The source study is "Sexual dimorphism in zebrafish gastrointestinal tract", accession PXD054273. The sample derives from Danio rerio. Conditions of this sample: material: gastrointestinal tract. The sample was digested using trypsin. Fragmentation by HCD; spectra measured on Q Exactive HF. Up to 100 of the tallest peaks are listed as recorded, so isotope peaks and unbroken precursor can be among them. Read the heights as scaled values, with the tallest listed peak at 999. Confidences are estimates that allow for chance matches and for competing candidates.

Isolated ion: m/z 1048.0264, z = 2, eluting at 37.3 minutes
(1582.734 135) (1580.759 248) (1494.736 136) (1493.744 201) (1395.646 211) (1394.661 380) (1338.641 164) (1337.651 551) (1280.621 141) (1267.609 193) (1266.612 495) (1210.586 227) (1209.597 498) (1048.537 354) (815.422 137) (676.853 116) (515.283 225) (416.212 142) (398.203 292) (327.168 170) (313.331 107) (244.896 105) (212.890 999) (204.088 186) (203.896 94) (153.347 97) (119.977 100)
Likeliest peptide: [+57.0215]-LSSAVSGVGAPASGAASAGTYTR
Estimated probability: 40%
Neutral mass: 2094.038 Da
Interpreted peaks: y13 at 1209.60; y14 at 1280.62; y15 at 1337.65; y17 at 1493.74; y18 at 1580.76; b4 at 416.21; b5 at 515.28; b9 at 815.42; b3-H2O at 327.17; b4-H2O at 398.20; y17 isotope at 1494.74